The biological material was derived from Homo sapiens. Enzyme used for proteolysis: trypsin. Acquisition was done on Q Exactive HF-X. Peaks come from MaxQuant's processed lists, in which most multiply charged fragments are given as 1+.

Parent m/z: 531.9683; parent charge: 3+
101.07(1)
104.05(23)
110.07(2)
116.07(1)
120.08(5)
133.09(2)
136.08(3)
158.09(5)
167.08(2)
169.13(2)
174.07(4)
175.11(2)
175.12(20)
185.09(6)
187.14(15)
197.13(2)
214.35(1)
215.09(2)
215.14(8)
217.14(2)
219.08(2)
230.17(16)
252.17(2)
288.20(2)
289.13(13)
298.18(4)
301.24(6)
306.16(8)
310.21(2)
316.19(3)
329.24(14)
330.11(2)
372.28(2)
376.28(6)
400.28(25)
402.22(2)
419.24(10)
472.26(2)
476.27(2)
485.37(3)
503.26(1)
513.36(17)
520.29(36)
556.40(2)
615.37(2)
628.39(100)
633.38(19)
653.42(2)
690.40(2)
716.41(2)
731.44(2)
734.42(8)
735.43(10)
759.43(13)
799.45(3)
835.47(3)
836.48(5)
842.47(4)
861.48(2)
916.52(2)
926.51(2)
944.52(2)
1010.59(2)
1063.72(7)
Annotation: 175.12 y1 +R, 306.16 y2 +M, 419.24 y3 +I, 520.29 y4 +T, 633.38 y5 +L, 734.42 y6 +T, 835.47 y7 +T, 329.24 b1 +[+229.1629]-V, 400.28 b2 +A, 513.36 b3 +L, 628.39 b4 +D, 759.43 b5 +M, 158.09 y1-17, 289.13 y2-17, 402.22 y3-17, 503.26 y4-17, 615.37 y5-18, 716.41 y6-18, 842.47 b6-18, 301.24 a1, 372.28 a2, 485.37 a3, 731.44 a5, 187.14 internal TL-28, 197.13 internal TL-18, 215.14 internal TL, 298.18 internal TTL-18, 316.19 internal TTL, 104.05 Imm-M, 230.17 cleaved tag
Top hit: [+229.1629]-VALDMTTLTIMR, 0.99
Chemical formula: C66[13C]4H125N16[15N]O20S2
Calculated mass: 1592.8833 Da
Matched intensity: 80%
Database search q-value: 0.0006
Protein match: 26S proteasome regulatory subunit 10B (PSMC6, P62333)
Residues: 98-109
Neutral mass: 1592.883 Da
Residues whose order the peaks leave open: none